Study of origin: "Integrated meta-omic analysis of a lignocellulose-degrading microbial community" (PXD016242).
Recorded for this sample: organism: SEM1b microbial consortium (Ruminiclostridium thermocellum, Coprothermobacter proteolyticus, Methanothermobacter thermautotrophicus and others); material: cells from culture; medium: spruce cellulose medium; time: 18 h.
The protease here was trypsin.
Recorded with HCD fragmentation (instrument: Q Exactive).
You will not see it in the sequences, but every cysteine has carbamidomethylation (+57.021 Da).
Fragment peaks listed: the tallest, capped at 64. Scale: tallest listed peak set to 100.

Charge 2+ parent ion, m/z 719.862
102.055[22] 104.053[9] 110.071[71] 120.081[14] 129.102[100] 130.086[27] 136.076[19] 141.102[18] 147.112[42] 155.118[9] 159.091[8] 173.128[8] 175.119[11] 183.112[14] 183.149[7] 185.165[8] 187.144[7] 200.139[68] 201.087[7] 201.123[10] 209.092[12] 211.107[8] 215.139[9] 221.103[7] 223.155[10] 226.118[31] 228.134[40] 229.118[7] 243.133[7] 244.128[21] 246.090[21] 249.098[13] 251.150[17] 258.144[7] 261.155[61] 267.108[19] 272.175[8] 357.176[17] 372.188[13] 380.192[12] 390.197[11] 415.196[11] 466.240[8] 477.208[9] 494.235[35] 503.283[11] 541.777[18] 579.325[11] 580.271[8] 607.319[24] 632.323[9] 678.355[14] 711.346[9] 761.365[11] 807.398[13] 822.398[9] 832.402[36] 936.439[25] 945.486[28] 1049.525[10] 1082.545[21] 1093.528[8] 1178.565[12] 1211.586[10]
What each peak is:
| m/z | ion |
|---|---|
| 102.055 | immonium E |
| 110.071 | immonium H |
| 129.102 | y1-18 |
| 130.086 | y1-17 |
| 147.112 | y1 |
| 200.139 | a2 |
| 201.087 | int. AE |
| 211.107 | b2-17 |
| 215.139 | int. LE-28 |
| 223.155 | int. HL-28 |
| 228.134 | b2 |
| 243.133 | int. LE |
| 244.128 | y2-17 |
| 249.098 | int. EH-18 |
| 251.150 | int. HL |
| 261.155 | y2 |
| 267.108 | int. EH |
| 357.176 | b3 |
| 372.188 | y3-18 |
| 380.192 | int. LEH |
| 390.197 | y3 |
| 466.240 | a4 |
| 477.208 | b4-17 |
| 494.235 | b4 |
| 503.283 | y4 |
| 541.777 | y9(2+) |
| 579.325 | a5 |
| 607.319 | b5 |
| 632.323 | y5 |
| 678.355 | b6 |
| 711.346 | parent-17(2+) |
| 761.365 | y6 |
| 807.398 | b7 |
| 832.402 | y7 |
| 936.439 | b8 |
| 945.486 | y8 |
| 1049.525 | b9 |
| 1082.545 | y9 |
| 1178.565 | b10 |
| 1211.586 | y10 |
Peptide candidates:
- NLEHLAEELENK (high)
Mods: none
Molecular formula: C61H99N17O23
Theoretical neutral mass: 1437.7100 Da
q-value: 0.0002
Source protein: Methyl-accepting chemotaxis sensory transducer (Cthe_3156, A3DK72)
Organism: Acetivibrio thermocellus
Precursor neutral mass: 1437.709 Da